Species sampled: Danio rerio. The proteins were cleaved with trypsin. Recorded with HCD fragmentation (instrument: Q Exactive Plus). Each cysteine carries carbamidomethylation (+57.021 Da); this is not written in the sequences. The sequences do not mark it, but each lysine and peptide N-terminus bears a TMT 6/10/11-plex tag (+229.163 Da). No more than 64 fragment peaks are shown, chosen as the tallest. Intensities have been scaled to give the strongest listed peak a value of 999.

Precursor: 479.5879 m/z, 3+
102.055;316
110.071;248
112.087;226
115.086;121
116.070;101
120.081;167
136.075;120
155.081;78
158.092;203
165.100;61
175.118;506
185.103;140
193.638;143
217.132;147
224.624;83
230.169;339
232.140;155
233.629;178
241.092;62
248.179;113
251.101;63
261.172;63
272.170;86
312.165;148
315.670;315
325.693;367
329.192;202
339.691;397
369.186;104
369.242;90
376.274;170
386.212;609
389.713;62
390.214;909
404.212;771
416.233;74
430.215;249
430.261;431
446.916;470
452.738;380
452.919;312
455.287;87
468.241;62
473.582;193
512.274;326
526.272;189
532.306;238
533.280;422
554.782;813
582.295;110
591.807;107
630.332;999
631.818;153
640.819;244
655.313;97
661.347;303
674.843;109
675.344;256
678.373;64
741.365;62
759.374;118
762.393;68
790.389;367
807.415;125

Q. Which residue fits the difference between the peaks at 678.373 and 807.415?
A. The step is 129.042; glutamate (E) has residue mass 129.043 and matches it.

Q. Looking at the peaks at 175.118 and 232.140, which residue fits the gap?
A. The distance between the peaks is 57.022, which fits the residue mass of glycine (G), 57.021.

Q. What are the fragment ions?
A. 630.332 [y6], 554.782 [b7^2], 404.212 [b4^2], 386.212 [y4], 175.118 [y1], 533.280 [y5], 339.691 [b3^2], 452.738 [b5^2], 790.389 [b4-17], 230.169 [whole tag], 102.055 [imm(E)], 315.670 [y6^2], 661.347 [b3-17], 532.306 [b2-17], 112.087 [imm(R-17)], 158.092 [y1-17], 329.192 [y3], 473.582 [precursor-18^3], 526.272 [b6^2], 120.081 [imm(F)], 232.140 [y2], 631.818 [b9^2], 312.165 [y3-17], 193.638 [b1^2], 807.415 [b4], 136.075 [imm(Y)], 759.374 [y7], 369.186 [y4-17], 155.081 [int(GP)], 678.373 [b3], 741.365 [y7-18], 165.100 [y3^2]

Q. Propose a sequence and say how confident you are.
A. RYEEPFGPGR [99%]

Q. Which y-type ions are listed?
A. y1, y2, y3, y4, y5, y6 and y7.

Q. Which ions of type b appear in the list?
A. b1, b3, b4, b5, b6, b7 and b9.

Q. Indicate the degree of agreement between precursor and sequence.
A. The theoretical m/z is 479.5876, which gives an error of +0.5 ppm.